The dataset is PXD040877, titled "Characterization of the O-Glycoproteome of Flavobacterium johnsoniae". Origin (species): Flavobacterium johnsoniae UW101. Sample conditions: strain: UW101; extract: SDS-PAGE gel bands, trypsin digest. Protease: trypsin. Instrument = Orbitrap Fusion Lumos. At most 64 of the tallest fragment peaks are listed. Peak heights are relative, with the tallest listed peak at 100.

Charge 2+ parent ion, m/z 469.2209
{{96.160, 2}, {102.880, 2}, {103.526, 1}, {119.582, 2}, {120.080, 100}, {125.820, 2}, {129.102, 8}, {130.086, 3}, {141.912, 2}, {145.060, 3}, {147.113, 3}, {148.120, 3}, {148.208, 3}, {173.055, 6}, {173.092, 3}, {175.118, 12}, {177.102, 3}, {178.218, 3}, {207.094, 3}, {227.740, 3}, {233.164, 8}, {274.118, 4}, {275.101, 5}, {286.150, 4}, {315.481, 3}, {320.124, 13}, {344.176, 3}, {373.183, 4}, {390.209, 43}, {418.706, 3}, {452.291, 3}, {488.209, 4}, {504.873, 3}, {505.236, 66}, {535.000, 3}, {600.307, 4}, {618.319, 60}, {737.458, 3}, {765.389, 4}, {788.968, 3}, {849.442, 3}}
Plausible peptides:
1) DGFIDSQR - 99%
Modifications: none
Calculated mass: 936.4301 Da
Precursor error: -3.0 ppm
Share of listed intensity explained: 78%
Bonds covered: 5 of 7
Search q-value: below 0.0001
From protein: Methyltransferase FkbM family (Fjoh_0324, A5FN58)
Location: 247-254
Species: Flavobacterium johnsoniae
Observed mass: 936.427 Da
Explained peaks: 120.080 F immonium, 505.236 y(4), 618.319 y(5), 390.209 y(3), 320.124 b(3), 175.118 y(1), 173.055 b(2), 488.209 y(4)-NH3, 286.150 y(2)-NH3, 373.183 y(3)-NH3, 765.389 y(6), 600.307 y(5)-H2O, 145.060 a(2)